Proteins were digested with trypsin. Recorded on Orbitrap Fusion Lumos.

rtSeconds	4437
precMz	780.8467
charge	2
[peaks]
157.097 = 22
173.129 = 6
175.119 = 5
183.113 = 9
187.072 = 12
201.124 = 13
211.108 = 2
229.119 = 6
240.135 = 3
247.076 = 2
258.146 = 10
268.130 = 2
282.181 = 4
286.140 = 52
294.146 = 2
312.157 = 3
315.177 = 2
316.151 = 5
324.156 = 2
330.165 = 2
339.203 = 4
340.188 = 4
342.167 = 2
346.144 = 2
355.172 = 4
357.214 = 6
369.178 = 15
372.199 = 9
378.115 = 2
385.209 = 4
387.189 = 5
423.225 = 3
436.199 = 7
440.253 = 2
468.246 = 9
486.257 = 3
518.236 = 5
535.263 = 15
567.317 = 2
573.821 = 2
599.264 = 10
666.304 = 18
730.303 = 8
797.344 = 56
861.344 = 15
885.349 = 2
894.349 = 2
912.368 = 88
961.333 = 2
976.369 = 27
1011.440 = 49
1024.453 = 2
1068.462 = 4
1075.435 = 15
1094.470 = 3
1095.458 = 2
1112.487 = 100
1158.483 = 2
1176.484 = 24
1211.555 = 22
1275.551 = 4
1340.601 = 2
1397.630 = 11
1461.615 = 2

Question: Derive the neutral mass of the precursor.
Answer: Computed: 1559.679 Da. Method: (m/z − 1.00728) × 2.

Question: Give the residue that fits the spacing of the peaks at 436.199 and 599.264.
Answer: Here the gap is 163.065, a match for tyrosine (Y) with its residue mass of 163.063.

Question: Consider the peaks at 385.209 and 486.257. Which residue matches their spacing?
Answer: The spacing of 101.048 matches threonine (T), whose residue mass is 101.048.

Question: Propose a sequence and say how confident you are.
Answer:
  VGEVTVDMMYGGM[+15.9949]R (99%)

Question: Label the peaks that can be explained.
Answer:
  157.097 b2
  175.119 y1
  258.146 a3
  268.130 b3-H2O
  286.140 b3
  312.157 internal EVT-H2O
  315.177 y3-CH4SO
  316.151 internal TVD
  330.165 internal EVT
  346.144 internal VDM
  357.214 a4
  372.199 y4-CH4SO
  378.115 internal DMM
  385.209 b4
  387.189 internal GEVT
  436.199 y4
  468.246 b5-H2O
  486.257 b5
  535.263 y5-CH4SO
  567.317 b6-H2O
  599.264 y5
  666.304 y6-CH4SO
  730.303 y6
  797.344 y7-CH4SO
  861.344 y7
  912.368 y8-CH4SO
  976.369 y8
  1011.440 y9-CH4SO
  1075.435 y9
  1112.487 y10-CH4SO
  1158.483 y10-H2O
  1176.484 y10
  1211.555 y11-CH4SO
  1275.551 y11
  1340.601 y12-CH4SO
  1397.630 y13-CH4SO
  1461.615 y13

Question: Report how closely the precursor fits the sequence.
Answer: Calculated m/z 780.8464 implies an error of +0.4 ppm.

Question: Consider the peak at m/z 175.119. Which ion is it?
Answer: That's y1 at m/z 175.119, in other words the last residue (R), charge 1+.

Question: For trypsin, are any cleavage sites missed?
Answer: There are none.